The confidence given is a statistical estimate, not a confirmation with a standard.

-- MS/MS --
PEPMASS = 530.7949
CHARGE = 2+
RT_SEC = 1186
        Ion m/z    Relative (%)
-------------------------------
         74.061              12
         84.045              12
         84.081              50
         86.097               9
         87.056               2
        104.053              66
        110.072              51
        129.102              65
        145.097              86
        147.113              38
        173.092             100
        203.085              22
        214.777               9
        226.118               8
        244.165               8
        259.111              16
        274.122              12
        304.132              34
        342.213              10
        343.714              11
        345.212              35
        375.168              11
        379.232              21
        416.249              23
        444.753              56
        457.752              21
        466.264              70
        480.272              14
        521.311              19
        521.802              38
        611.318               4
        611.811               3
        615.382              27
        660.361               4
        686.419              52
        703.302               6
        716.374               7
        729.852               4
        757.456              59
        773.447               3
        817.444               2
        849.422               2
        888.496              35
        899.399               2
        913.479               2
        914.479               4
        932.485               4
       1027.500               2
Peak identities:
  74.061 a1
  84.081 imm(K-NH3)
  104.053 imm(M)
  129.102 y1-H2O
  145.097 a2
  147.113 y1
  173.092 b2
  203.085 int. AM
  274.122 int. AMA
  304.132 b3
  342.213 int. AAAK
  343.714 y7²⁺
  345.212 y3
  375.168 b4
  379.232 y8²⁺
  416.249 y4
  444.753 y9²⁺
  480.272 y10²⁺
  615.382 y6
  686.419 y7
  716.374 b8
  757.456 y8
  888.496 y9
  914.479 b10
Possible identities:
* TAMAAAKAPTK | 99%
Elemental formula: C45H81N13O14S
Precursor error: +0.5 ppm
Intensity explained: 74%
Source protein: Large ribosomal subunit protein eL24 (Rpl24, Q8BP67)
Position in protein: 125-135
Precursor neutral mass: 1059.575 Da
Order taken from the database: A6-K7, P9-T10

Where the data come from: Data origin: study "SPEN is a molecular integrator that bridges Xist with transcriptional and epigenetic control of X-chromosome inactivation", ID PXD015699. The sample derives from Mus musculus. Recorded for this sample: material: nuclear extract; extract: GFP-trap immunoprecipitate. The digestion used trypsin. Run on Q Exactive HF-X, fragmented with HCD.